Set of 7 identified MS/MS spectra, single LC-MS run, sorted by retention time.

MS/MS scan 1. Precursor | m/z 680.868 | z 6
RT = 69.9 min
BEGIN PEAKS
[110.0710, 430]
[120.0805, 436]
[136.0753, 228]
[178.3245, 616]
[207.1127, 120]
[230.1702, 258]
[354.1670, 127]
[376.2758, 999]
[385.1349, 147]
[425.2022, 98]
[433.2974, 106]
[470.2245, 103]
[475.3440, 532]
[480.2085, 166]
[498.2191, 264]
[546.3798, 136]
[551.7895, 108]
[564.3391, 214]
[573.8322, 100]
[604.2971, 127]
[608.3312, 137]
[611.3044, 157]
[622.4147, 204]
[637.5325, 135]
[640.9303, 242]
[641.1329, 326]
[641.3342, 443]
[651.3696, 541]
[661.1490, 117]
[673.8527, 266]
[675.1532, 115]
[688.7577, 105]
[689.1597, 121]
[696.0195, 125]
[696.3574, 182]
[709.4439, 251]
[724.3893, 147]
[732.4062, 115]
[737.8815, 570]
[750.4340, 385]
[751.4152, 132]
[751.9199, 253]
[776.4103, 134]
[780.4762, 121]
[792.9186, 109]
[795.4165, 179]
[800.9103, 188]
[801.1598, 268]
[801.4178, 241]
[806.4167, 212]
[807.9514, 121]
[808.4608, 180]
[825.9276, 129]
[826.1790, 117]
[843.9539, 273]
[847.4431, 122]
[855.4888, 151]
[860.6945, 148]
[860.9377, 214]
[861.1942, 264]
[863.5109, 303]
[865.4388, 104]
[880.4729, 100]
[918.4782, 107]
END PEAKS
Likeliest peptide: (tmt)-ERPTYPELMQHPFFTLHESK(tmt)GTDVASFVK(tmt) at M+1
Probability correct: 90%
Organism: Homo sapiens; Order not shown by the fragments: E1-E7, P12-V24
Peaks accounted for:
BEGIN PEAKS
[110.0710, 430] "immonium H"
[120.0805, 436] "immonium F"
[136.0753, 228] "immonium Y"
[178.3245, 616] "n/a"
[207.1127, 120] "n/a"
[230.1702, 258] "tag ion"
[354.1670, 127] "n/a"
[376.2758, 999] "y1"
[385.1349, 147] "n/a"
[425.2022, 98] "n/a"
[433.2974, 106] "n/a"
[470.2245, 103] "n/a"
[475.3440, 532] "y2"
[480.2085, 166] "n/a"
[498.2191, 264] "n/a"
[546.3798, 136] "n/a"
[551.7895, 108] "b7²⁺"
[564.3391, 214] "n/a"
[573.8322, 100] "n/a"
[604.2971, 127] "n/a"
[608.3312, 137] "b8²⁺"
[611.3044, 157] "n/a"
[622.4147, 204] "y3"
[637.5325, 135] "n/a"
[640.9303, 242] "n/a"
[641.1329, 326] "n/a"
[641.3342, 443] "n/a"
[651.3696, 541] "n/a"
[661.1490, 117] "n/a"
[673.8527, 266] "b9²⁺"
[675.1532, 115] "n/a"
[688.7577, 105] "n/a"
[689.1597, 121] "n/a"
[696.0195, 125] "n/a"
[696.3574, 182] "n/a"
[709.4439, 251] "y4"
[724.3893, 147] "n/a"
[732.4062, 115] "n/a"
[737.8815, 570] "b10²⁺"
[750.4340, 385] "n/a"
[751.4152, 132] "n/a"
[751.9199, 253] "n/a"
[776.4103, 134] "n/a"
[780.4762, 121] "y5"
[792.9186, 109] "n/a"
[795.4165, 179] "n/a"
[800.9103, 188] "n/a"
[801.1598, 268] "n/a"
[801.4178, 241] "n/a"
[806.4167, 212] "b11²⁺"
[807.9514, 121] "n/a"
[808.4608, 180] "n/a"
[825.9276, 129] "n/a"
[826.1790, 117] "n/a"
[843.9539, 273] "n/a"
[847.4431, 122] "n/a"
[855.4888, 151] "n/a"
[860.6945, 148] "n/a"
[860.9377, 214] "n/a"
[861.1942, 264] "n/a"
[863.5109, 303] "n/a"
[865.4388, 104] "n/a"
[880.4729, 100] "n/a"
[918.4782, 107] "n/a"
END PEAKS

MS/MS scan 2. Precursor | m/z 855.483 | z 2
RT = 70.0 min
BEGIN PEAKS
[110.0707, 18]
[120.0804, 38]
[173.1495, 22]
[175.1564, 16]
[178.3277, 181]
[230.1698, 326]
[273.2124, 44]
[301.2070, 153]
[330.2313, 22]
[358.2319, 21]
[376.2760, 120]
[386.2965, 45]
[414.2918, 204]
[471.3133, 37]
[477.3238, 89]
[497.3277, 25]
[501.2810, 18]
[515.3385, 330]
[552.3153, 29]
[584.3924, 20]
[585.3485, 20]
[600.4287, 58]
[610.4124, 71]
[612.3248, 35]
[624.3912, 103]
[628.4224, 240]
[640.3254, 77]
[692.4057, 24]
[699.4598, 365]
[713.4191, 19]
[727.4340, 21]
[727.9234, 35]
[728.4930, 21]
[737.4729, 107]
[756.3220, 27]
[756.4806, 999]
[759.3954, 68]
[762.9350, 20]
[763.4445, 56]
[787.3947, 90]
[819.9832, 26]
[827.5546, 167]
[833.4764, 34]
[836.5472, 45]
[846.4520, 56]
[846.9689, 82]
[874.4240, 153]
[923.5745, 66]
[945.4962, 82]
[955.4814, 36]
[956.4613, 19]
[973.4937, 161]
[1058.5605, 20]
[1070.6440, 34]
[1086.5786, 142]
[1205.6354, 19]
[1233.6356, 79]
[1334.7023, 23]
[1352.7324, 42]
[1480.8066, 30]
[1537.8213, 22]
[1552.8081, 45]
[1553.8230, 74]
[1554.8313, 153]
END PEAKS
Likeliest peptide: (tmt)-QD(-h2o)GQFSVLFTK(tmt)
Probability correct: 85%
Organism: Bos taurus; Order not shown by the fragments: D2-Q4
Peaks accounted for:
BEGIN PEAKS
[110.0707, 18] "n/a"
[120.0804, 38] "immonium F"
[173.1495, 22] "n/a"
[175.1564, 16] "n/a"
[178.3277, 181] "n/a"
[230.1698, 326] "tag ion"
[273.2124, 44] "n/a"
[301.2070, 153] "n/a"
[330.2313, 22] "a1"
[358.2319, 21] "b1"
[376.2760, 120] "y1"
[386.2965, 45] "n/a"
[414.2918, 204] "n/a"
[471.3133, 37] "n/a"
[477.3238, 89] "y2"
[497.3277, 25] "n/a"
[501.2810, 18] "n/a"
[515.3385, 330] "n/a"
[552.3153, 29] "n/a"
[584.3924, 20] "n/a"
[585.3485, 20] "n/a"
[600.4287, 58] "n/a"
[610.4124, 71] "n/a"
[612.3248, 35] "n/a"
[624.3912, 103] "y3"
[628.4224, 240] "n/a"
[640.3254, 77] "b4"
[692.4057, 24] "n/a"
[699.4598, 365] "n/a"
[713.4191, 19] "n/a"
[727.4340, 21] "n/a"
[727.9234, 35] "n/a"
[728.4930, 21] "n/a"
[737.4729, 107] "y4"
[756.3220, 27] "n/a"
[756.4806, 999] "n/a"
[759.3954, 68] "a5"
[762.9350, 20] "n/a"
[763.4445, 56] "n/a"
[787.3947, 90] "b5"
[819.9832, 26] "n/a"
[827.5546, 167] "n/a"
[833.4764, 34] "n/a"
[836.5472, 45] "y5"
[846.4520, 56] "n/a"
[846.9689, 82] "prec-NH3²⁺"
[874.4240, 153] "b6"
[923.5745, 66] "y6"
[945.4962, 82] "a7"
[955.4814, 36] "b7-H2O"
[956.4613, 19] "b7-NH3"
[973.4937, 161] "b7"
[1058.5605, 20] "n/a"
[1070.6440, 34] "y7"
[1086.5786, 142] "b8"
[1205.6354, 19] "n/a"
[1233.6356, 79] "b9"
[1334.7023, 23] "b10"
[1352.7324, 42] "y10"
[1480.8066, 30] "n/a"
[1537.8213, 22] "n/a"
[1552.8081, 45] "n/a"
[1553.8230, 74] "n/a"
[1554.8313, 153] "n/a"
END PEAKS

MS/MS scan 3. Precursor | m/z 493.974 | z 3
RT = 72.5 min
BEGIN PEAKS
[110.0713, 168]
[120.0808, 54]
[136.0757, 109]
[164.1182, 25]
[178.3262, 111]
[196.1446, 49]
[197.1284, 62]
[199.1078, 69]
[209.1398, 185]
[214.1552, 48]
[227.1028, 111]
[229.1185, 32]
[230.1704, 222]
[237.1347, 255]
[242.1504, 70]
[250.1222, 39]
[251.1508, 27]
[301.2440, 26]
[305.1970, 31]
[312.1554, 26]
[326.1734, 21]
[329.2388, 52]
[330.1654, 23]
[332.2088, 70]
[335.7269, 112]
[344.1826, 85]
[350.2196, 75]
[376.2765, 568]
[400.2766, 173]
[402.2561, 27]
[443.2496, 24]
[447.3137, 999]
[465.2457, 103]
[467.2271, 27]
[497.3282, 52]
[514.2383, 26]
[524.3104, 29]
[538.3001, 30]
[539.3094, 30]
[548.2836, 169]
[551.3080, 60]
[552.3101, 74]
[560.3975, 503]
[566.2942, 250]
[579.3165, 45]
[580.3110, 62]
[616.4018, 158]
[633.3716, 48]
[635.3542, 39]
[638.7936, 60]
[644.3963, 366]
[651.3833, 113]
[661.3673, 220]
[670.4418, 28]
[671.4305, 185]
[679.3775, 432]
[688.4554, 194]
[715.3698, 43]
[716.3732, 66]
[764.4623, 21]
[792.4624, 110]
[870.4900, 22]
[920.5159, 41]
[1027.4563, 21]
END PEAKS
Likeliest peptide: HVLDTLIQLAK(tmt)
Probability correct: 99%
Organism: Homo sapiens; Order not shown by the fragments: H1-V2
Peaks accounted for:
BEGIN PEAKS
[110.0713, 168] "immonium H"
[120.0808, 54] "n/a"
[136.0757, 109] "n/a"
[164.1182, 25] "n/a"
[178.3262, 111] "n/a"
[196.1446, 49] "n/a"
[197.1284, 62] "n/a"
[199.1078, 69] "n/a"
[209.1398, 185] "a2"
[214.1552, 48] "int. IQ-CO"
[227.1028, 111] "n/a"
[229.1185, 32] "int. LD"
[230.1704, 222] "tag ion"
[237.1347, 255] "b2"
[242.1504, 70] "int. IQ"
[250.1222, 39] "n/a"
[251.1508, 27] "n/a"
[301.2440, 26] "n/a"
[305.1970, 31] "n/a"
[312.1554, 26] "int. LDT-H2O"
[326.1734, 21] "n/a"
[329.2388, 52] "n/a"
[330.1654, 23] "int. LDT"
[332.2088, 70] "b3-H2O"
[335.7269, 112] "n/a"
[344.1826, 85] "n/a"
[350.2196, 75] "b3"
[376.2765, 568] "y1"
[400.2766, 173] "n/a"
[402.2561, 27] "n/a"
[443.2496, 24] "int. LDTL"
[447.3137, 999] "y2"
[465.2457, 103] "b4"
[467.2271, 27] "n/a"
[497.3282, 52] "n/a"
[514.2383, 26] "n/a"
[524.3104, 29] "n/a"
[538.3001, 30] "a5"
[539.3094, 30] "n/a"
[548.2836, 169] "b5-H2O"
[551.3080, 60] "n/a"
[552.3101, 74] "n/a"
[560.3975, 503] "y3"
[566.2942, 250] "b5"
[579.3165, 45] "n/a"
[580.3110, 62] "n/a"
[616.4018, 158] "n/a"
[633.3716, 48] "n/a"
[635.3542, 39] "n/a"
[638.7936, 60] "n/a"
[644.3963, 366] "n/a"
[651.3833, 113] "a6"
[661.3673, 220] "b6-H2O"
[670.4418, 28] "y4-H2O"
[671.4305, 185] "y4-NH3"
[679.3775, 432] "b6"
[688.4554, 194] "y4"
[715.3698, 43] "n/a"
[716.3732, 66] "n/a"
[764.4623, 21] "a7"
[792.4624, 110] "b7"
[870.4900, 22] "n/a"
[920.5159, 41] "b8"
[1027.4563, 21] "n/a"
END PEAKS

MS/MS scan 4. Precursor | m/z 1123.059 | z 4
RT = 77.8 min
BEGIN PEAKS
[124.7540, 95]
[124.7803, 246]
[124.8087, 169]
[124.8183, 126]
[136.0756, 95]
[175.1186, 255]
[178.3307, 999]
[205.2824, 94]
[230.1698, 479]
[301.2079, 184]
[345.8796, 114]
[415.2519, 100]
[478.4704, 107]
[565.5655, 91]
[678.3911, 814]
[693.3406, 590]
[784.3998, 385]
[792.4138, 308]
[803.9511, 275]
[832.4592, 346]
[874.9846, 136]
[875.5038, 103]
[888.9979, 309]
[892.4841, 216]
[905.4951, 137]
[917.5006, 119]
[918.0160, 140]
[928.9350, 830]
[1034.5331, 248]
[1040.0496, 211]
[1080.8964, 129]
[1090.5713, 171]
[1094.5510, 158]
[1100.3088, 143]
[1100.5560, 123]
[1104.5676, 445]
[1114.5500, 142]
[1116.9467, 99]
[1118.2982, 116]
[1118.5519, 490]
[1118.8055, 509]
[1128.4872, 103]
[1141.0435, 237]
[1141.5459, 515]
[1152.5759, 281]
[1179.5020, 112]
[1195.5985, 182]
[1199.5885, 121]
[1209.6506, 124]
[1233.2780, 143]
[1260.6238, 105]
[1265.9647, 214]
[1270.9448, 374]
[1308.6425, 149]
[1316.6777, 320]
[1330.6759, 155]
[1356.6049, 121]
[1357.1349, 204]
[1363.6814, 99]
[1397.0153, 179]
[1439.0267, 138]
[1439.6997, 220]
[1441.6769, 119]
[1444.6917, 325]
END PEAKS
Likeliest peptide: (tmt)-ANYDVLESQK(tmt)GIGMNEPLVDC(cam)EGYPRSDVDLYQVR at M+1
Probability correct: 99%
Organism: Homo sapiens; Order not shown by the fragments: Y3-D4, S8-K10, M14-N15, P17-L18, V19-D20, C21-E22, G23-R26, S27-D28, V29-D30, Y32-V34
Peaks accounted for:
BEGIN PEAKS
[124.7540, 95] "n/a"
[124.7803, 246] "n/a"
[124.8087, 169] "n/a"
[124.8183, 126] "n/a"
[136.0756, 95] "immonium Y"
[175.1186, 255] "y1"
[178.3307, 999] "n/a"
[205.2824, 94] "n/a"
[230.1698, 479] "tag ion"
[301.2079, 184] "b1"
[345.8796, 114] "n/a"
[415.2519, 100] "b2"
[478.4704, 107] "n/a"
[565.5655, 91] "n/a"
[678.3911, 814] "y5"
[693.3406, 590] "b4"
[784.3998, 385] "y13²⁺"
[792.4138, 308] "b5"
[803.9511, 275] "b10²⁺"
[832.4592, 346] "b11²⁺"
[874.9846, 136] "n/a"
[875.5038, 103] "n/a"
[888.9979, 309] "b12²⁺"
[892.4841, 216] "y7"
[905.4951, 137] "b6"
[917.5006, 119] "b13²⁺"
[918.0160, 140] "n/a"
[928.9350, 830] "y15²⁺"
[1034.5331, 248] "b7"
[1040.0496, 211] "b15²⁺"
[1080.8964, 129] "n/a"
[1090.5713, 171] "n/a"
[1094.5510, 158] "y9"
[1100.3088, 143] "n/a"
[1100.5560, 123] "n/a"
[1104.5676, 445] "b16²⁺"
[1114.5500, 142] "n/a"
[1116.9467, 99] "n/a"
[1118.2982, 116] "prec-H2O⁴⁺"
[1118.5519, 490] "prec-NH3⁴⁺"
[1118.8055, 509] "prec-NH3⁴⁺ isotope"
[1128.4872, 103] "n/a"
[1141.0435, 237] "y19²⁺"
[1141.5459, 515] "y19²⁺ isotope"
[1152.5759, 281] "n/a"
[1179.5020, 112] "n/a"
[1195.5985, 182] "n/a"
[1199.5885, 121] "b28³⁺"
[1209.6506, 124] "b18²⁺"
[1233.2780, 143] "n/a"
[1260.6238, 105] "n/a"
[1265.9647, 214] "y31³⁺"
[1270.9448, 374] "b30³⁺"
[1308.6425, 149] "b31³⁺"
[1316.6777, 320] "b20²⁺"
[1330.6759, 155] "y11-NH3"
[1356.6049, 121] "y23²⁺"
[1357.1349, 204] "n/a"
[1363.6814, 99] "n/a"
[1397.0153, 179] "n/a"
[1439.0267, 138] "n/a"
[1439.6997, 220] "n/a"
[1441.6769, 119] "y25²⁺"
[1444.6917, 325] "n/a"
END PEAKS

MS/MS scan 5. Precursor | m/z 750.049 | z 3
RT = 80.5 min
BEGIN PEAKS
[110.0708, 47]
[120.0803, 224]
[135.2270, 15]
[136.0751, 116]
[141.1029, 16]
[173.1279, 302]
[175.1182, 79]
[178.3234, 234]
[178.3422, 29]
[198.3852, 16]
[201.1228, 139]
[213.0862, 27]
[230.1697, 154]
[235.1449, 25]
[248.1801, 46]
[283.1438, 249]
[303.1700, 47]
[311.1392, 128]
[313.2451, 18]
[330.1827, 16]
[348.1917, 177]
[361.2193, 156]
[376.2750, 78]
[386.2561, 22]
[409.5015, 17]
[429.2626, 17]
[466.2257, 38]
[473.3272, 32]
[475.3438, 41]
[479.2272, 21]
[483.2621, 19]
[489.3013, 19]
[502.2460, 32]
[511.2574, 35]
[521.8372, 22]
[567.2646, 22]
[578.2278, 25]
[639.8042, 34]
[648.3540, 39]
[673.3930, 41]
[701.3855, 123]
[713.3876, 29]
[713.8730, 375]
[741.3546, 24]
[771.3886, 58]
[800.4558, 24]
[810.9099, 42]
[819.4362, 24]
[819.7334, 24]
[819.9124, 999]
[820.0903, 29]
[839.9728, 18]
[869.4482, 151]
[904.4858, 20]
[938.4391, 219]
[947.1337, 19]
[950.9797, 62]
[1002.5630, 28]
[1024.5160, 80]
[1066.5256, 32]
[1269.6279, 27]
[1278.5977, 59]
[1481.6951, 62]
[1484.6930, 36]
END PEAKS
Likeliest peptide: SIFYVPDMK(tmt)PSMFDVSR
Probability correct: 99%
Organism: Homo sapiens; Order not shown by the fragments: S1-I2, P10-D14, V15-S16
Peaks accounted for:
BEGIN PEAKS
[110.0708, 47] "n/a"
[120.0803, 224] "immonium F"
[135.2270, 15] "n/a"
[136.0751, 116] "immonium Y"
[141.1029, 16] "n/a"
[173.1279, 302] "a2"
[175.1182, 79] "y1"
[178.3234, 234] "n/a"
[178.3422, 29] "n/a"
[198.3852, 16] "n/a"
[201.1228, 139] "b2"
[213.0862, 27] "int. PD"
[230.1697, 154] "tag ion"
[235.1449, 25] "n/a"
[248.1801, 46] "n/a"
[283.1438, 249] "int. FY-CO"
[303.1700, 47] "n/a"
[311.1392, 128] "int. FY"
[313.2451, 18] "n/a"
[330.1827, 16] "b3-H2O"
[348.1917, 177] "b3"
[361.2193, 156] "y3"
[376.2750, 78] "n/a"
[386.2561, 22] "n/a"
[409.5015, 17] "n/a"
[429.2626, 17] "n/a"
[466.2257, 38] "n/a"
[473.3272, 32] "n/a"
[475.3438, 41] "n/a"
[479.2272, 21] "n/a"
[483.2621, 19] "a4"
[489.3013, 19] "n/a"
[502.2460, 32] "n/a"
[511.2574, 35] "b4"
[521.8372, 22] "n/a"
[567.2646, 22] "n/a"
[578.2278, 25] "int. PSMFD"
[639.8042, 34] "n/a"
[648.3540, 39] "y9²⁺"
[673.3930, 41] "int. MK(tmt)PS"
[701.3855, 123] "int. PDMK(tmt)"
[713.3876, 29] "n/a"
[713.8730, 375] "y10²⁺"
[741.3546, 24] "n/a"
[771.3886, 58] "y11²⁺"
[800.4558, 24] "n/a"
[810.9099, 42] "y12-H2O²⁺"
[819.4362, 24] "n/a"
[819.7334, 24] "n/a"
[819.9124, 999] "y12²⁺"
[820.0903, 29] "n/a"
[839.9728, 18] "n/a"
[869.4482, 151] "y13²⁺"
[904.4858, 20] "n/a"
[938.4391, 219] "y8"
[947.1337, 19] "n/a"
[950.9797, 62] "y14²⁺"
[1002.5630, 28] "n/a"
[1024.5160, 80] "y15²⁺"
[1066.5256, 32] "n/a"
[1269.6279, 27] "n/a"
[1278.5977, 59] "n/a"
[1481.6951, 62] "n/a"
[1484.6930, 36] "n/a"
END PEAKS

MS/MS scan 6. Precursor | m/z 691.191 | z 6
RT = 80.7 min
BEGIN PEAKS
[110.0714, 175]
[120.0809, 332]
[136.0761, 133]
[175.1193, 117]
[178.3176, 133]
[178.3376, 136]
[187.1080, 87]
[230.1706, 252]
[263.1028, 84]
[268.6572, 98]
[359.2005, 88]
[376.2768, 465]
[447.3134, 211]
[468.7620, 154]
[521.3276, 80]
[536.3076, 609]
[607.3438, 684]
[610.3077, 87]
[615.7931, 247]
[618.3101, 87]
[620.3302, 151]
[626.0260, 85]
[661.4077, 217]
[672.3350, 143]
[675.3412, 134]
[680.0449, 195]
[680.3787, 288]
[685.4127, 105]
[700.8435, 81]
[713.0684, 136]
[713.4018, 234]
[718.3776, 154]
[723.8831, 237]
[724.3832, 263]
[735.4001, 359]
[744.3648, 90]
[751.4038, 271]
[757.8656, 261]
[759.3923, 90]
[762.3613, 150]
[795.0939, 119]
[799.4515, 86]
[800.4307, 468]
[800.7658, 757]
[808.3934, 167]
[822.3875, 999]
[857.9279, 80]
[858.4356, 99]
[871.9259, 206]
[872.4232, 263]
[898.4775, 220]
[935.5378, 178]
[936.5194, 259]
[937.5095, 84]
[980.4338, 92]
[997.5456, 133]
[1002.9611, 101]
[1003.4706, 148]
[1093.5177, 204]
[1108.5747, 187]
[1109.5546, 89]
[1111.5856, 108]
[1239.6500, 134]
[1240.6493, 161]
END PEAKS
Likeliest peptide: (tmt)-WSDGSMSLHLGNEVFDVYK(tmt)APLQGDHNHLFIR at M+1
Probability correct: 99%
Organism: Homo sapiens; Order not shown by the fragments: W1-D3, G4-S5, M6-S7, Y18-K19, P21-Q23, G24-D25, H28-I31
Peaks accounted for:
BEGIN PEAKS
[110.0714, 175] "immonium H"
[120.0809, 332] "immonium F"
[136.0761, 133] "immonium Y"
[175.1193, 117] "y1"
[178.3176, 133] "n/a"
[178.3376, 136] "n/a"
[187.1080, 87] "n/a"
[230.1706, 252] "tag ion"
[263.1028, 84] "int. FD"
[268.6572, 98] "n/a"
[359.2005, 88] "n/a"
[376.2768, 465] "n/a"
[447.3134, 211] "n/a"
[468.7620, 154] "y7²⁺"
[521.3276, 80] "int. YK(tmt)"
[536.3076, 609] "n/a"
[607.3438, 684] "n/a"
[610.3077, 87] "y10-NH3²⁺"
[615.7931, 247] "b9²⁺"
[618.3101, 87] "b3"
[620.3302, 151] "n/a"
[626.0260, 85] "n/a"
[661.4077, 217] "n/a"
[672.3350, 143] "b10²⁺"
[675.3412, 134] "n/a"
[680.0449, 195] "y15³⁺"
[680.3787, 288] "y15³⁺ isotope"
[685.4127, 105] "y5"
[700.8435, 81] "b11²⁺"
[713.0684, 136] "y16³⁺"
[713.4018, 234] "y16³⁺ isotope"
[718.3776, 154] "n/a"
[723.8831, 237] "y12²⁺"
[724.3832, 263] "y12²⁺ isotope"
[735.4001, 359] "n/a"
[744.3648, 90] "n/a"
[751.4038, 271] "y17³⁺"
[757.8656, 261] "b12²⁺"
[759.3923, 90] "y13²⁺"
[762.3613, 150] "b5"
[795.0939, 119] "n/a"
[799.4515, 86] "y6"
[800.4307, 468] "y18³⁺"
[800.7658, 757] "y18³⁺ isotope"
[808.3934, 167] "n/a"
[822.3875, 999] "b13²⁺"
[857.9279, 80] "n/a"
[858.4356, 99] "n/a"
[871.9259, 206] "b14²⁺"
[872.4232, 263] "b14²⁺ isotope"
[898.4775, 220] "n/a"
[935.5378, 178] "n/a"
[936.5194, 259] "y7"
[937.5095, 84] "n/a"
[980.4338, 92] "b7"
[997.5456, 133] "n/a"
[1002.9611, 101] "b16²⁺"
[1003.4706, 148] "b16²⁺ isotope"
[1093.5177, 204] "b8"
[1108.5747, 187] "y9"
[1109.5546, 89] "n/a"
[1111.5856, 108] "n/a"
[1239.6500, 134] "n/a"
[1240.6493, 161] "n/a"
END PEAKS

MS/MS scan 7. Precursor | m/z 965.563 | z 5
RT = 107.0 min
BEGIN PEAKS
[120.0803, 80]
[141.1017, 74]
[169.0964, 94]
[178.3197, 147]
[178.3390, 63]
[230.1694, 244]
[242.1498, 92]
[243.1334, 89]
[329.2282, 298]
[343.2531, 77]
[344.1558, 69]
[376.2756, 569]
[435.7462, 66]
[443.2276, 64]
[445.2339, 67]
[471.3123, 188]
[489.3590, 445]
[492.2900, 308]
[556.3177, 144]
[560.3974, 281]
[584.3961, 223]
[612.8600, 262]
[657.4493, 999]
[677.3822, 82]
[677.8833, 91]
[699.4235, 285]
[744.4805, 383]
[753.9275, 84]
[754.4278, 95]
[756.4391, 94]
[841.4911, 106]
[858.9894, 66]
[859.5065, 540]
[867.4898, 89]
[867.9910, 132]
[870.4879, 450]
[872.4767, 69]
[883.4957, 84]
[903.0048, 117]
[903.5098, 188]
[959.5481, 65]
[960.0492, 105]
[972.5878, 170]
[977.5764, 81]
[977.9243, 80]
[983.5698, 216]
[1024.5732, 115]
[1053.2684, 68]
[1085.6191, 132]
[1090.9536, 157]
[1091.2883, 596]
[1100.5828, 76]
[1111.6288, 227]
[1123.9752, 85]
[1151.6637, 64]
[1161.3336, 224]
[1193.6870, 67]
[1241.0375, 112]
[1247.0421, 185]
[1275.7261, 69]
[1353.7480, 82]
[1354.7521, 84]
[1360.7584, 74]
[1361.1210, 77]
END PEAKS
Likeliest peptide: (tmt)-LQLN(deam)GNLQLELAQVLAQERPK(tmt)LPEDPLLSGLLDSPALK(tmt) at M+1
Probability correct: 90%
Organism: Homo sapiens; Order not shown by the fragments: L9-E10, L11-D25, P26-L31
Peaks accounted for:
BEGIN PEAKS
[120.0803, 80] "n/a"
[141.1017, 74] "int. PA-CO"
[169.0964, 94] "int. PA"
[178.3197, 147] "n/a"
[178.3390, 63] "n/a"
[230.1694, 244] "tag ion"
[242.1498, 92] "int. QL"
[243.1334, 89] "int. LE"
[329.2282, 298] "y4²⁺"
[343.2531, 77] "b1"
[344.1558, 69] "n/a"
[376.2756, 569] "y1"
[435.7462, 66] "n/a"
[443.2276, 64] "n/a"
[445.2339, 67] "n/a"
[471.3123, 188] "b2"
[489.3590, 445] "y2"
[492.2900, 308] "n/a"
[556.3177, 144] "n/a"
[560.3974, 281] "y3"
[584.3961, 223] "b3"
[612.8600, 262] "n/a"
[657.4493, 999] "y4"
[677.3822, 82] "n/a"
[677.8833, 91] "n/a"
[699.4235, 285] "b4"
[744.4805, 383] "y5"
[753.9275, 84] "n/a"
[754.4278, 95] "n/a"
[756.4391, 94] "b5"
[841.4911, 106] "y6-H2O"
[858.9894, 66] "n/a"
[859.5065, 540] "y6"
[867.4898, 89] "n/a"
[867.9910, 132] "n/a"
[870.4879, 450] "b6"
[872.4767, 69] "n/a"
[883.4957, 84] "n/a"
[903.0048, 117] "n/a"
[903.5098, 188] "n/a"
[959.5481, 65] "n/a"
[960.0492, 105] "n/a"
[972.5878, 170] "y7"
[977.5764, 81] "n/a"
[977.9243, 80] "n/a"
[983.5698, 216] "b7"
[1024.5732, 115] "n/a"
[1053.2684, 68] "n/a"
[1085.6191, 132] "n/a"
[1090.9536, 157] "b25³⁺"
[1091.2883, 596] "b25³⁺ isotope"
[1100.5828, 76] "n/a"
[1111.6288, 227] "b8"
[1123.9752, 85] "n/a"
[1151.6637, 64] "n/a"
[1161.3336, 224] "n/a"
[1193.6870, 67] "n/a"
[1241.0375, 112] "n/a"
[1247.0421, 185] "n/a"
[1275.7261, 69] "n/a"
[1353.7480, 82] "b10"
[1354.7521, 84] "b10 isotope"
[1360.7584, 74] "n/a"
[1361.1210, 77] "n/a"
END PEAKS

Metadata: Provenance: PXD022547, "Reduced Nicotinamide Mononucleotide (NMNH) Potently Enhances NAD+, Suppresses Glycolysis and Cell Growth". The sample material stems from Homo sapiens. Sample details: material: cultured cells. The sample was digested using trypsin. Fragmentation was carried out by HCD, with Orbitrap Fusion Lumos as the instrument.